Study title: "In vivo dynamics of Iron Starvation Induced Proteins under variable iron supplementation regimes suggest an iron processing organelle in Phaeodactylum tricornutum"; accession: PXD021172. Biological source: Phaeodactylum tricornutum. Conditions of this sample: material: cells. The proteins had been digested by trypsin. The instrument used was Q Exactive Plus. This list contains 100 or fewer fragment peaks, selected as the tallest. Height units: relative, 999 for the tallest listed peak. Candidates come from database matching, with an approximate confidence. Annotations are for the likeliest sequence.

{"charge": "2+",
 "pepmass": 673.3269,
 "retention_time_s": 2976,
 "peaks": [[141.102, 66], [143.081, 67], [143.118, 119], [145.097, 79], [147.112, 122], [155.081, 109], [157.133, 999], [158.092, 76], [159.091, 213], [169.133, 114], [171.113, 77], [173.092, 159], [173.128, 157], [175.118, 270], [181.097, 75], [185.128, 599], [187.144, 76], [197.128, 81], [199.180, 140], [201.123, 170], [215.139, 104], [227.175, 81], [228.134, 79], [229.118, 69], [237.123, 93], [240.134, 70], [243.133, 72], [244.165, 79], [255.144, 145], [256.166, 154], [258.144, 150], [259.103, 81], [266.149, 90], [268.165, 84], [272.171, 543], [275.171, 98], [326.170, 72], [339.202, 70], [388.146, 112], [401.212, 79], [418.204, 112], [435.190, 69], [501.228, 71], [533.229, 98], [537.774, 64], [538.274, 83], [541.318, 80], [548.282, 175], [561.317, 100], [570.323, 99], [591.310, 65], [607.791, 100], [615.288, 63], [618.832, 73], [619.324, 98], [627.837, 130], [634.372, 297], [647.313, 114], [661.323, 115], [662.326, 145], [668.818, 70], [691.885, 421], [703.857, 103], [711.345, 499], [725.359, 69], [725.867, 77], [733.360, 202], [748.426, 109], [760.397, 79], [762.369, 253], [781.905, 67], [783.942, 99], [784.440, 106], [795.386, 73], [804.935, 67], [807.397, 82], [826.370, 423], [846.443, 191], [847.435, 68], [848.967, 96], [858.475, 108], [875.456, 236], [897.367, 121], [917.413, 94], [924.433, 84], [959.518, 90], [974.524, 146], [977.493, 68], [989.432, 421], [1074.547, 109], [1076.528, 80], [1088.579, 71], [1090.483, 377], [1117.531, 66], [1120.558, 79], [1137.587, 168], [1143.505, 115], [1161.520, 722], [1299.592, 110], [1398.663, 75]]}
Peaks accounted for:
* 175.118 = y1 +R
* 272.171 = y2 +P
* 401.212 = y3 +E
* 548.282 = y4 +F
* 711.345 = y5 +Y
* 826.370 = y6 +D
* 989.432 = y7 +Y
* 1090.483 = y8 +T
* 1161.520 = y9 +A
* 185.128 = b2 +AI
* 256.166 = b3 +A
* 158.092 = y1-NH3
* 255.144 = y2-NH3
* 1143.505 = y9-H2O
* 339.202 = b4-H2O
* 157.133 = a2
Putative peptide: AIATYDYFEPR
Estimated confidence: 99%
Theoretical neutral mass: 1344.6350 Da | Error: +3.1 ppm | Cleavages seen: 9 of 10 | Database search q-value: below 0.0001 | Protein's organism: Phaeodactylum tricornutum | Measured neutral mass: 1344.639 Da | Stretches of unproven order: A1-I2